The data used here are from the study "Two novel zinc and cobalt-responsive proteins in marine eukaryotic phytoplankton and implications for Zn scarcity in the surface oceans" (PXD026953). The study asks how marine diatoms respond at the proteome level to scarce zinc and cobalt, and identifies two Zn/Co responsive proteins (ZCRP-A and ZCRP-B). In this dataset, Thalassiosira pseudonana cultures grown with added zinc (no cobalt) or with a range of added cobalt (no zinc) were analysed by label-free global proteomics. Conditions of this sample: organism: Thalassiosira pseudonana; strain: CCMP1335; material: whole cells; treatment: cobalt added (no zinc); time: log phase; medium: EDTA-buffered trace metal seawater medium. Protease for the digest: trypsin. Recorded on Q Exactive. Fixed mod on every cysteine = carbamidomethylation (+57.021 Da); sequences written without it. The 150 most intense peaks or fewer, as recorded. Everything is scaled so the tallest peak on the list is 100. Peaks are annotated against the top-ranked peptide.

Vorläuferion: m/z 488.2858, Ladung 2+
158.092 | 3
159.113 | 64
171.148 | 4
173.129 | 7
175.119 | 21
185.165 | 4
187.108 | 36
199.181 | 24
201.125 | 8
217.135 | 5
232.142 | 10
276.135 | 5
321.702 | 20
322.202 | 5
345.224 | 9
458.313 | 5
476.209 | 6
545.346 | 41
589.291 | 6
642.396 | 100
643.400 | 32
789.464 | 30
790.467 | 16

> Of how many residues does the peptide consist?
9 residues.

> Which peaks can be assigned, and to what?
y(1) 175.119
y(2) 232.142
y(3) 345.224
y(4) 458.313
y(5) 545.346
y(6) 642.396
y(6)^2 321.702
y(7) 789.464
b(2) 187.108
y(1)-NH3 158.092
a(2) 159.113
int(SL-CO) 173.129
int(SL) 201.125
y(6)^2+i 322.202
y(6)+i 643.400
y(7)+i 790.467

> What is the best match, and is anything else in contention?
1. SVFPSLIGR: secure, 99%

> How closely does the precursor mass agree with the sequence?
theoretical_mz=488.2847; error=+2.2 ppm.

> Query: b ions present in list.
b2.

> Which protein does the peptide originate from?
Actin/actin like protein (ACT1, B7G878, Phaeodactylum tricornutum), residues 31 to 39; it is shared, with other genes numbering 5.

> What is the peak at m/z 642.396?
m/z 642.396 is assigned as y(6), that is, the last 6 residues (PSLIGR), charge 1+.